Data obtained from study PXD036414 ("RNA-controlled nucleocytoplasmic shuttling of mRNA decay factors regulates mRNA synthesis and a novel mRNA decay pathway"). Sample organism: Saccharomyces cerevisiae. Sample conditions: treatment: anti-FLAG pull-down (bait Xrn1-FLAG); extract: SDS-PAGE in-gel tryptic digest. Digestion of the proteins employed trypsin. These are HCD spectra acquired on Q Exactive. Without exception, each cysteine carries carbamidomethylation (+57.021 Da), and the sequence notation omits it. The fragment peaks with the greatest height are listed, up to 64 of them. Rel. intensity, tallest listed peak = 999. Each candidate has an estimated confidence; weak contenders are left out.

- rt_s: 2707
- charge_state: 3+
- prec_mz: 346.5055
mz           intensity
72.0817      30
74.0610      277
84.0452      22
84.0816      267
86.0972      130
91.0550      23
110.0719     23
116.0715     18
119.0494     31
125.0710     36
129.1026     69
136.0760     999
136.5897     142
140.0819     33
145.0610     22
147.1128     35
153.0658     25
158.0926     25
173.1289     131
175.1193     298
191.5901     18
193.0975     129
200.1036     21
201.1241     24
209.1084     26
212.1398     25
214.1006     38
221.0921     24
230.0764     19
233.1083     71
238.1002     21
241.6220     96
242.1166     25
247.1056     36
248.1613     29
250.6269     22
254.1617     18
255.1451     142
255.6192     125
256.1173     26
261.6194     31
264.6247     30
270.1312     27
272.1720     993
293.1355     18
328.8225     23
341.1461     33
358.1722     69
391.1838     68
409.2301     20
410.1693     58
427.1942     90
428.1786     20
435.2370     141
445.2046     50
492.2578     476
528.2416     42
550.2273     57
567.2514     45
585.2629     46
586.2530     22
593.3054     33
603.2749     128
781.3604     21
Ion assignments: 74.06 -> Imm-T; 84.08 -> Imm-K-NH3; 136.08 -> Imm-Y; 136.59 -> y2^2+; 158.09 -> y1-NH3; 175.12 -> y1; 193.10 -> internal GY-CO; 214.10 -> b4-H2O^2+; 221.09 -> internal GY; 230.08 -> internal ND; 254.16 -> y2-H2O; 255.15 -> y2-NH3; 264.62 -> b5-H2O^2+; 272.17 -> y2; 293.14 -> b6-H2O^2+; 341.15 -> b3-NH3; 358.17 -> b3; 427.19 -> b4-H2O; 428.18 -> b4-NH3; 435.24 -> y3; 445.20 -> b4; 492.26 -> y4; 528.24 -> b5-H2O; 585.26 -> b6-H2O; 586.25 -> b6-NH3; 593.31 -> y5; 603.27 -> b6
Sequences that fit:
#1 KNDSTGYPR | 0.99
Calculated mass: 1036.4938 Da
Intensity explained: 75%
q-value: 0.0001
From protein: m7GpppN-mRNA hydrolase (DCP2, P53550)
Protein's organism: Saccharomyces cerevisiae
Precursor neutral mass: 1036.495 Da